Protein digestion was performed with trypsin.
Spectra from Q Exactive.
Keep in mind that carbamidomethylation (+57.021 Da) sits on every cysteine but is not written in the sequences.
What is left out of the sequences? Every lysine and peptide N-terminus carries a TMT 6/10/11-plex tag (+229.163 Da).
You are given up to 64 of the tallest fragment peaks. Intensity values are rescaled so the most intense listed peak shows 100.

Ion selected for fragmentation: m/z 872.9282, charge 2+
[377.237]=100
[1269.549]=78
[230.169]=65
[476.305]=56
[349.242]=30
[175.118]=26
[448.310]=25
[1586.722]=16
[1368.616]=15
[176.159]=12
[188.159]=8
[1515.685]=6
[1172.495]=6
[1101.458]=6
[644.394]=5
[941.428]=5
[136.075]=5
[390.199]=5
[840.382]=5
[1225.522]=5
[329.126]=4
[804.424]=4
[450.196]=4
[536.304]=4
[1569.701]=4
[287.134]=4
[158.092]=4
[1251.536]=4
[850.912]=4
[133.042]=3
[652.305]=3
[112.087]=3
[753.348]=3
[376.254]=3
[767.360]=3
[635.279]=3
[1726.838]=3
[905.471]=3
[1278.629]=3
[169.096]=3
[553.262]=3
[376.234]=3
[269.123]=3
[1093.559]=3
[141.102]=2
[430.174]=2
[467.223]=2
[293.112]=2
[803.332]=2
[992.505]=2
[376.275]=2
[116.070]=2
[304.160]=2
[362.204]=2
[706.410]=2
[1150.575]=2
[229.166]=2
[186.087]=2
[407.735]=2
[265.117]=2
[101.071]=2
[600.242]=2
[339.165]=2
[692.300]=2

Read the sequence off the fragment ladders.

The precursor's neutral mass is 1743.842 Da, given m/z 872.9282 and charge 2+.

y ions read from the C-terminal end; the starting point is water plus a proton (19.018):
y1 175.118: +156.100 = R
y2 304.160: +129.042 = E
y3 467.223: +163.063 = Y
y5 652.305: +185.082 = a gap that could be A + N, or G + Q
y6 753.348: +101.043 = T
y7 840.382: +87.034 = S
y8 941.428: +101.046 = T
y9 1101.458: +160.030 = C(+57.02)
y10 1172.495: +71.037 = A
y11 1269.549: +97.054 = P
y12 1368.616: +99.067 = V
End of the y ladder to MH+: 376.23 = F with the terminal +229.16

b ladder, read from the N-terminal end, beginning with a proton (1.007):
b1 377.237: +376.230 = F with the terminal +229.16
b2 476.305: +99.068 = V
b4 644.394: +168.089 = a gap that could be A + P
b5 804.424: +160.030 = C(+57.02)
b6 905.471: +101.047 = T
b7 992.505: +87.034 = S
b8 1093.559: +101.054 = T
b9 1150.575: +57.016 = G
b10 1278.629: +128.054 = Q
From the last b ion up to MH+ less water: 448.21 = a gap (residues unknown)

The matching sequence is FVPACTSTGQYER, which has a calculated mass of 1743.845 Da.

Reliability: near certain
Annotation:
immonium Q	101.07
immonium R-NH3	112.09
immonium C(cam)	133.04
immonium Y	136.08
internal PA-CO	141.10
y1-NH3	158.09
internal PA	169.10
y1	175.12
internal GQ	186.09
whole tag	230.17
internal YE-CO	265.12
y2-NH3	287.13
internal YE	293.11
y2	304.16
internal PAC	329.13
a1	349.24
b1	377.24
internal PACT	430.17
a2	448.31
y3-NH3	450.20
y3	467.22
b2	476.31
y11++	635.28
b4	644.39
y5	652.31
y6	753.35
b5	804.42
y7	840.38
b6	905.47
y8	941.43
b7	992.51
b8	1093.56
y9	1101.46
b9	1150.58
y10	1172.50
y11-H2O	1251.54
y11	1269.55
b10	1278.63
y12	1368.62